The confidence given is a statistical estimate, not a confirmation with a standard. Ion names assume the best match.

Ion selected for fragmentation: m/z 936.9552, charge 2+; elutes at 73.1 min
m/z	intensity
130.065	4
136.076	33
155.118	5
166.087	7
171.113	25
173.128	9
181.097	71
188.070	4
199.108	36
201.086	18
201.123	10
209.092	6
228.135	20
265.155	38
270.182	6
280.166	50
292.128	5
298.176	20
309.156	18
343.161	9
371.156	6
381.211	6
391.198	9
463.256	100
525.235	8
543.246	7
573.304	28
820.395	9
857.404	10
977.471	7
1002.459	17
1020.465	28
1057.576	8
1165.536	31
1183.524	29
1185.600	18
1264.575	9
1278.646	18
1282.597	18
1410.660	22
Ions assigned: {"166.09": "y1", "265.16": "y2", "463.26": "y4", "201.09": "b2", "543.25": "b6", "857.40": "b10", "1020.47": "b11", "1183.52": "b12", "1282.60": "b13", "1410.66": "b14", "573.30": "y5-H2O", "525.24": "b6-H2O", "1002.46": "b11-H2O", "171.11": "LG internal", "173.13": "LS-CO internal", "181.10": "PT-H2O internal", "199.11": "PT internal", "201.12": "LS internal", "228.14": "VQ internal", "280.17": "PTV-H2O internal", "298.18": "PTV internal", "343.16": "LGGD internal", "391.20": "YVQ internal", "136.08": "immonium Y"}
Match: AELGGDLSGGYYVQPTVF (0.99)
Modifications: none | Share of listed intensity explained: 79% | Backbone bonds with an ion: 9 of 17 | Specificity: one end was not made by the enzyme

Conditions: Proteolytic enzyme: trypsin. Fragmentation: HCD; instrument: Q Exactive.